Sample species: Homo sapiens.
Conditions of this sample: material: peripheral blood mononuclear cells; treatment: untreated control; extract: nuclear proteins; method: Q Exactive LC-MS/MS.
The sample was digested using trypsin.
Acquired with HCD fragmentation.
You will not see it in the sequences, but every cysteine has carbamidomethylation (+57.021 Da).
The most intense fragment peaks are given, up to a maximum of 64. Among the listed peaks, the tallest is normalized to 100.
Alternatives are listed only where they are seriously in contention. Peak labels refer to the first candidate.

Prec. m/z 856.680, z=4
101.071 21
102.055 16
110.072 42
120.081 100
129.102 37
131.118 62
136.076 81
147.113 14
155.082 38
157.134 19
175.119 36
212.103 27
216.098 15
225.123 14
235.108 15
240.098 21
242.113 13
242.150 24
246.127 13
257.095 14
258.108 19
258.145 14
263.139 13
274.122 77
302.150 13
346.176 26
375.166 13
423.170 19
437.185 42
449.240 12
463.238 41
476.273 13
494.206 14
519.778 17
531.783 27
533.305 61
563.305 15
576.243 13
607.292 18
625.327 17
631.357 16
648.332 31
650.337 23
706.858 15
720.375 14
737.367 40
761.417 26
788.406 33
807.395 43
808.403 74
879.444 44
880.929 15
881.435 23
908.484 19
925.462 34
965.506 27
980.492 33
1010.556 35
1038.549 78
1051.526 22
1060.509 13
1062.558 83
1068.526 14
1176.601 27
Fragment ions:
mz,ion
175.119,y1 +R
533.305,y5
648.332,y6 +D
761.417,y7 +L
908.484,y8 +F
965.506,y9 +G
1062.558,y10 +P
531.783,y10++
1176.601,y11 +N
788.406,b8
925.462,b9 +H
463.238,b9++
1038.549,b10 +I
519.778,b10++
625.327,b12++ +PN
706.858,b13++ +Y
807.395,b15++ +SN
880.929,b16++ +F
1010.556,a10
155.082,internal PG
212.103,internal PN
216.098,internal SQ
235.108,internal SF
302.150,internal PGF
375.166,internal PNY
576.243,internal PNYSN
101.071,imm. Q
110.072,imm. H
120.081,imm. F
136.076,imm. Y
881.435,b16++ 13C
Peptide matches:
1. ARPASSFAHIPNYSNFSSQAINPGFLDSGTIR isolated at M+1 (good, 90%)
Molecular formula: C152H228N44O47
Protein's organism: Homo sapiens
Residues whose order the peaks leave open: A1-A8, P11-N12, S14-N15, S17-I21, S28-I31